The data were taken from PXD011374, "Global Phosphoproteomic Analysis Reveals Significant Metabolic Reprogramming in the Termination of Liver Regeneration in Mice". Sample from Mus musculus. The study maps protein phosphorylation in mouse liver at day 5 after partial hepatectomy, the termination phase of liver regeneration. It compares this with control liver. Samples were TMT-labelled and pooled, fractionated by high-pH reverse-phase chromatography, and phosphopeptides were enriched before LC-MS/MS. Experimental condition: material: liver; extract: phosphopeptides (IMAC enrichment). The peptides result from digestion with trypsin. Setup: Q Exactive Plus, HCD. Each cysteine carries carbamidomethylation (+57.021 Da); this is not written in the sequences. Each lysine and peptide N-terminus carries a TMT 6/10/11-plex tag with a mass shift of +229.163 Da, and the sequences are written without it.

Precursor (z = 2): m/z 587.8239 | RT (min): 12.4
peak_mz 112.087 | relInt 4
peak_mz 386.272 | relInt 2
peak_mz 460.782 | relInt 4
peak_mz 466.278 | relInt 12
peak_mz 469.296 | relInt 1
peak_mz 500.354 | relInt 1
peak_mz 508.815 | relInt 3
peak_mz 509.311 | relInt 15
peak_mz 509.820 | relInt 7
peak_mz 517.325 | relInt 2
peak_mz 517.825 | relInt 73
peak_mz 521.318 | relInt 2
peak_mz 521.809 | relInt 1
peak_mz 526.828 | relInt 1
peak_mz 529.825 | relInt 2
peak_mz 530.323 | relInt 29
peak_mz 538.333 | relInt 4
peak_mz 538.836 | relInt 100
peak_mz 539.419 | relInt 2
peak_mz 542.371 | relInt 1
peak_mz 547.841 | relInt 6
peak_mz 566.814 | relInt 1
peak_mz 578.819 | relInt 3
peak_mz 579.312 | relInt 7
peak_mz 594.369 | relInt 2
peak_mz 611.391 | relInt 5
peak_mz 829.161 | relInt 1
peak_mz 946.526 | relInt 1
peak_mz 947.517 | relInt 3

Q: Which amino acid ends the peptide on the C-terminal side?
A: R (arginine).

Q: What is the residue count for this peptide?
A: 7 amino acid residues.

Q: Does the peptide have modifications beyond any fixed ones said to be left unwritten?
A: Yes, this peptide carries phosphorylation on S3.

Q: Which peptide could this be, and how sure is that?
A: RRS(+79.97)PPPR
Assignment confidence: probable

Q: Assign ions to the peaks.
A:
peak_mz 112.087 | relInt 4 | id immonium R-NH3
peak_mz 386.272 | relInt 2 | id b1
peak_mz 460.782 | relInt 4 | id ?
peak_mz 466.278 | relInt 12 | id y4
peak_mz 469.296 | relInt 1 | id ?
peak_mz 500.354 | relInt 1 | id ?
peak_mz 508.815 | relInt 3 | id ?
peak_mz 509.311 | relInt 15 | id ?
peak_mz 509.820 | relInt 7 | id ?
peak_mz 517.325 | relInt 2 | id ?
peak_mz 517.825 | relInt 73 | id ?
peak_mz 521.318 | relInt 2 | id ?
peak_mz 521.809 | relInt 1 | id ?
peak_mz 526.828 | relInt 1 | id ?
peak_mz 529.825 | relInt 2 | id ?
peak_mz 530.323 | relInt 29 | id ?
peak_mz 538.333 | relInt 4 | id ?
peak_mz 538.836 | relInt 100 | id precursor-H3PO4^2+
peak_mz 539.419 | relInt 2 | id ?
peak_mz 542.371 | relInt 1 | id b2
peak_mz 547.841 | relInt 6 | id ?
peak_mz 566.814 | relInt 1 | id ?
peak_mz 578.819 | relInt 3 | id precursor-H2O^2+
peak_mz 579.312 | relInt 7 | id precursor-NH3^2+
peak_mz 594.369 | relInt 2 | id ?
peak_mz 611.391 | relInt 5 | id b3-H3PO4
peak_mz 829.161 | relInt 1 | id ?
peak_mz 946.526 | relInt 1 | id ?
peak_mz 947.517 | relInt 3 | id ?

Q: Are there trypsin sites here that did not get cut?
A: The missed-cleavage count is 2, with no cut after R1 and R2.

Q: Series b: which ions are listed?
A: b1 and b2.

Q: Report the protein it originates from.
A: Serine/arginine-rich splicing factor 3 (Srsf3, P84104), residues 106 to 112.

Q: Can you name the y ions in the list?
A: y4.